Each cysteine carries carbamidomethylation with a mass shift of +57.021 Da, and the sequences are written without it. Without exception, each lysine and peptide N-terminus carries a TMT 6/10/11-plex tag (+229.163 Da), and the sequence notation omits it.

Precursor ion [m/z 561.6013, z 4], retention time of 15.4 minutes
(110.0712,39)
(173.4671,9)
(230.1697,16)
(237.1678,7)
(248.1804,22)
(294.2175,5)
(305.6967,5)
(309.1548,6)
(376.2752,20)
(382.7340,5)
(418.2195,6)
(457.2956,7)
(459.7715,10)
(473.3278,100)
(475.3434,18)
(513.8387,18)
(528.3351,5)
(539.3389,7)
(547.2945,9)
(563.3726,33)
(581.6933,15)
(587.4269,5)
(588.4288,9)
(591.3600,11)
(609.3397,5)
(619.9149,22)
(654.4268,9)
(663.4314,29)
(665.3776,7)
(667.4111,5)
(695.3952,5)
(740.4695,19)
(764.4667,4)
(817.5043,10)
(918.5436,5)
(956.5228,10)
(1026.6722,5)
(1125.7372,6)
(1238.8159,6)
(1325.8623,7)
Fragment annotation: 376.28 -> y1 | 473.33 -> y2 | 237.17 -> y2(2+) | 305.70 -> y3(2+) | 667.41 -> y4 | 764.47 -> y5 | 382.73 -> y5(2+) | 918.54 -> y7 | 459.77 -> y7(2+) | 587.43 -> b1 | 294.22 -> b1(2+) | 457.30 -> b4(2+) | 1026.67 -> b5 | 513.84 -> b5(2+) | 1125.74 -> b6 | 563.37 -> b6(2+) | 1238.82 -> b7 | 619.91 -> b7(2+) | 1325.86 -> b8 | 663.43 -> b8(2+) | 740.47 -> b10(2+) | 817.50 -> b12(2+) | 654.43 -> b8-H2O(2+) | 309.15 -> int. PGPG | 110.07 -> H immonium | 230.17 -> tag ion
Interpretation: KPTQLVISPGPGHPK [near certain, 99%]
Modifications: only the fixed ones; Molecular formula: C95[13C]12H178N23[15N]3O25; Monoisotopic mass: 2242.3770 Da; Matched intensity: 75%; Bond coverage: 11 of 14; From protein: Multifunctional tryptophan biosynthesis protein (CTHT_0070860, G0SFH6); Location: 65-79; Taxon: Chaetomium thermophilum; Neutral mass: 2242.376 Da; Residues the ladder does not order: P2-Q4, P9-G10

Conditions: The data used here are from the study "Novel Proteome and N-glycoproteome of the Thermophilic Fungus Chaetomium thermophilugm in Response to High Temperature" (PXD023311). The sample analysed here came from Thermochaetoides thermophila. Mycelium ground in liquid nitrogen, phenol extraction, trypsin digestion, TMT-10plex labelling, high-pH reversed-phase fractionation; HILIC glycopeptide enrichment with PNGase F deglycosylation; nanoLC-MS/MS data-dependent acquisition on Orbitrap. The sample: strain: CGMCC 3.17990; material: mycelium; medium: CCM medium; time: 3 days growth; temperature: 30, 50 and 55 °C mixed in one TMT set; fraction: 15. Digestion protease: trypsin. Setup: Q Exactive Plus, HCD.